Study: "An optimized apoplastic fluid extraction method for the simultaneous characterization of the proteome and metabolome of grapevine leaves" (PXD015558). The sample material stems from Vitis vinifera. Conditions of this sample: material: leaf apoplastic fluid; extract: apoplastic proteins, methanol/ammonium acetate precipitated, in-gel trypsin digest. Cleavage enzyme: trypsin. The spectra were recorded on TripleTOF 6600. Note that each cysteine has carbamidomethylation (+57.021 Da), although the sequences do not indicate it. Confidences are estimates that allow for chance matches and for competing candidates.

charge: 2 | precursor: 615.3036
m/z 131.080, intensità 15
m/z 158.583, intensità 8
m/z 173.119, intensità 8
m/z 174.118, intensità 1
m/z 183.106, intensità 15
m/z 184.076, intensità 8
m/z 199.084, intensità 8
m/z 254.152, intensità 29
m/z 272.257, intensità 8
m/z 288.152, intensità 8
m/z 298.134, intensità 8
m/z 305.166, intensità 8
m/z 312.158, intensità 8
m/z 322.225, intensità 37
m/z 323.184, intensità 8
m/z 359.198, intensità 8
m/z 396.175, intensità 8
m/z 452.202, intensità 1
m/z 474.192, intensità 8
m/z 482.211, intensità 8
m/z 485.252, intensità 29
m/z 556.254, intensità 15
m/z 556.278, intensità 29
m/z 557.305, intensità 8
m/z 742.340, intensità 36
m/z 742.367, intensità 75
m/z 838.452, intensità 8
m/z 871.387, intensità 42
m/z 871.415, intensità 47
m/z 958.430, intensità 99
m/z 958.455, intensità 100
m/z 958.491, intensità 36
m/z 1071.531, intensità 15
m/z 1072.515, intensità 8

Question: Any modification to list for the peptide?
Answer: No.

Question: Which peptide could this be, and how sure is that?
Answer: {"ASLSEWAYFR": 0.99}

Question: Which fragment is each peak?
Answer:
y7 958.43
y5 742.37
y6 871.42
b3-18 254.15
y3 485.25
y4 556.28
a2 131.08
y8 1071.53
int. SLS 288.15
y2-17 305.17
b4 359.20
int. SEWA 474.19

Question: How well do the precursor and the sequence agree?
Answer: From the calculated m/z, 615.3011, an error of +4.0 ppm follows.

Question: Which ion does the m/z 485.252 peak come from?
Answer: At m/z 485.252: y3, corresponding to the last 3 residues (YFR), charge 1+.

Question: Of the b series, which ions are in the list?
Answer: b4.

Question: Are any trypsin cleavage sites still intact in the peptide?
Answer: It has none.